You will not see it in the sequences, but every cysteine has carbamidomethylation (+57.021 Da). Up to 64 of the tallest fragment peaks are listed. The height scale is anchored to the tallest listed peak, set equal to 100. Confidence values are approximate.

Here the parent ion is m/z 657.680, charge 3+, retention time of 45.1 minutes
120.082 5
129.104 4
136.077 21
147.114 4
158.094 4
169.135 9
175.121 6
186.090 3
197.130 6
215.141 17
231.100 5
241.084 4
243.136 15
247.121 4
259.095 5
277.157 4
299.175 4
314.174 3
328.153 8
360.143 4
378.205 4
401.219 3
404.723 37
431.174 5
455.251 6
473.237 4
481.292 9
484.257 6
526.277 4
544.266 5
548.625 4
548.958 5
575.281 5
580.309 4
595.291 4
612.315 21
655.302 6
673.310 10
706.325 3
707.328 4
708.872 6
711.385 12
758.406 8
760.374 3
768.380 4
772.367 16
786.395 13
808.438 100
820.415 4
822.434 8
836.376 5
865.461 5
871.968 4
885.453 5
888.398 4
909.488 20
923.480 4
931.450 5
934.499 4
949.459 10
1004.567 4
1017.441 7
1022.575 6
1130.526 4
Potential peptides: {"LEATEEIYLTPVQRPPD": "99%"}
Elemental formula: C88H139N21O30 | Theoretical neutral mass: 1969.9997 Da | Intensity explained: 70% | Bond coverage: 13 of 16 | Source protein: C-Jun-amino-terminal kinase-interacting protein 1 (MAPK8IP1, Q9UQF2) | Protein positions: 275-291 | Order not fixed by the main ion series: L1-E2, T4-E5, P16-D17
Assignments:
136.08: imm. Y
169.14: internal-PV-CO
197.13: internal-PV
215.14: a2
231.10: y2
241.08: internal-EE-H2O
243.14: b2
259.10: internal-EE
277.16: internal-IY
314.17: b3
328.15: y3
360.14: internal-TEE
378.21: internal-YLT
404.72: y7^2+
455.25: y8^2+
481.29: internal-PVQR
484.26: y4
544.27: b5
595.29: y5-NH3
612.32: y5
655.30: b6-H2O
673.31: b6
711.39: y6
768.38: b7-H2O
786.40: b7
808.44: y7
909.49: y8
931.45: b8-H2O
949.46: b8
1004.57: y9-H2O
1022.58: y9

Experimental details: Sample origin: Homo sapiens. Fragmentation method: HCD.